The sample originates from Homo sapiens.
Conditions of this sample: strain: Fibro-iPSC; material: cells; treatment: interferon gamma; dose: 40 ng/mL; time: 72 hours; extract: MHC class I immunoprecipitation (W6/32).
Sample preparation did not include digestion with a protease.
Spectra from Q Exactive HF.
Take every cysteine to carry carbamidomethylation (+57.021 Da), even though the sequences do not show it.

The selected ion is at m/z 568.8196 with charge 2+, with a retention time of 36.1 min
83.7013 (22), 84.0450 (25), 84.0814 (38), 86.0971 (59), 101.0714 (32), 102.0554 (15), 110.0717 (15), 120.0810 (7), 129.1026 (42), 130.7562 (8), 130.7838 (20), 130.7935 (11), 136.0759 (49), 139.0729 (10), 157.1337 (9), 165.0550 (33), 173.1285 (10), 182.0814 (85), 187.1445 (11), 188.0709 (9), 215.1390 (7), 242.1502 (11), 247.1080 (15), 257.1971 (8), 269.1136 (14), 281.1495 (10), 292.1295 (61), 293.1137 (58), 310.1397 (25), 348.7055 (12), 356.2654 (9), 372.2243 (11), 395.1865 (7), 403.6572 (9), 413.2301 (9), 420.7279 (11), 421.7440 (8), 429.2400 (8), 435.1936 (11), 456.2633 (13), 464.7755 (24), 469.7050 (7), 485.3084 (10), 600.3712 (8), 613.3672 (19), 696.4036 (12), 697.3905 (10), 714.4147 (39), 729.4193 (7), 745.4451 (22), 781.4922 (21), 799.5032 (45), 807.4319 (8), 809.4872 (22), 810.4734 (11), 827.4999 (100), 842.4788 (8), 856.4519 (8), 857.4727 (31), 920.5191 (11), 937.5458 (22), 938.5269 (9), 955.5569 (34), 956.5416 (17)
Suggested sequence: KKVEQTIQY
Estimated confidence: confident
Molecular formula: C51H85N13O16
Calculated mass: 1135.6237 Da
Precursor mass error: +0.8 ppm
Bonds covered: 7 of 8
Protein: GRIP and coiled-coil domain-containing protein 2 (GCC2, Q8IWJ2)
Organism: Homo sapiens
Peak annotations: 827.4999 b7; 182.0814 y1; 292.1295 y2-H2O; 86.0971 Imm-L/I; 293.1137 y2-NH3; 136.0759 Imm-Y; 799.5032 a7; 714.4147 b6; 84.0814 Imm-K-NH3; 955.5569 b8; 101.0714 Imm-Q; 84.0450 Imm-E-H2O; 310.1397 y2; 809.4872 b7-H2O; 937.5458 b8-H2O; 613.3672 b5; 102.0554 Imm-E; 348.7055 b6-H2O++; 696.4036 b6-H2O; 187.1445 int TI-CO; 810.4734 b7-NH3; 242.1502 int IQ; 485.3084 b4; 697.3905 b6-NH3; 356.2654 b3; 938.5269 b8-NH3; 257.1971 b2; 215.1390 int TI